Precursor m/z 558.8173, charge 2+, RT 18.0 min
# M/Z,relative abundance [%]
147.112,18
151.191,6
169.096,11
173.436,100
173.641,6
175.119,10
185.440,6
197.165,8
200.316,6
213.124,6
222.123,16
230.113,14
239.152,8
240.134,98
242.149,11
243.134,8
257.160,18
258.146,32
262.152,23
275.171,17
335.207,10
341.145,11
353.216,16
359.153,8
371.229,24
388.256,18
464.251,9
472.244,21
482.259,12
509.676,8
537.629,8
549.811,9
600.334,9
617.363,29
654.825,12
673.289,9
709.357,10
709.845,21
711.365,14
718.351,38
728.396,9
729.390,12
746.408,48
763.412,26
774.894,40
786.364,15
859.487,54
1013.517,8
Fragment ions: 147.11 is y1 +K, 275.17 is y2 +Q, 388.26 is y3 +I, 617.36 is y5 +TQ, 746.41 is y6 +E, 859.49 is y7 +I, 258.15 is b2 +EK, 371.23 is b3 +I, 257.16 is y2-H2O, 600.33 is y5-NH3, 728.40 is y6-H2O, 240.13 is b2-H2O, 353.22 is b3-H2O, 482.26 is b4-H2O, 711.37 is b6-H2O, 549.81 is precursor-H2O++, 230.11 is internal-TQ, 242.15 is internal-QI, 243.13 is internal-IE, 472.24 is internal-IETQ
Leading candidate: EKIETQIQK
Assignment confidence: confident
Modifications: none
Elemental formula: C48H85N13O17
Monoisotopic mass: 1115.6186 Da
Error: +1.3 ppm
Bonds covered: 6 of 8
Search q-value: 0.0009
Stretches of unproven order: E1-K2, T5-Q6

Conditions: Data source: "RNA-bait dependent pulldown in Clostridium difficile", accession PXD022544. Taxonomy: Clostridioides difficile 630. Recorded for this sample: strain: 630; material: cell lysate; extract: RNA-bait pull-down eluate (streptavidin beads). The digesting enzyme was trypsin. Instrument: Orbitrap Fusion (fragmentation by HCD).